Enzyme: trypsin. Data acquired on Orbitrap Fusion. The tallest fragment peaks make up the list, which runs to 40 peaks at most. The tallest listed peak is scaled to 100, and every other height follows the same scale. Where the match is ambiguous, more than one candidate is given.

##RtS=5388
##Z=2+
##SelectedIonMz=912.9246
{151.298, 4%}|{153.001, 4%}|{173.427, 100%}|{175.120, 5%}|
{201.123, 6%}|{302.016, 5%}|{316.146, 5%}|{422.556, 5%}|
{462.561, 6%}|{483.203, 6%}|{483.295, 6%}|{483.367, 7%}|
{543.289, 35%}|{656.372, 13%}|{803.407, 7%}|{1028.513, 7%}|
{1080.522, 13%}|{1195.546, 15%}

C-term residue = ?
R (arginine).

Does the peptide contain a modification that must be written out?
Yep: oxidation on M10.

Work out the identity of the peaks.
[(543.29, "y5"), (1195.55, "y10"), (1080.52, "y9"), (656.37, "y6"), (803.41, "y7"), (201.12, "b2"), (316.15, "b3"), (175.12, "y1")]

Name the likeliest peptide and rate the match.
TVDSNLDNYM(+15.99)IPEAAR - secure

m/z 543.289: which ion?
Identity of m/z 543.289: y5 - the last 5 residues (PEAAR), charge 1+.

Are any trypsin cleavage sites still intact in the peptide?
Zero missed sites.

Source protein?
Isoleucine--tRNA ligase (ileS, C0D3N2, [Clostridium] asparagiforme), residues 694 to 709.

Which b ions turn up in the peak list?
b2 and b3.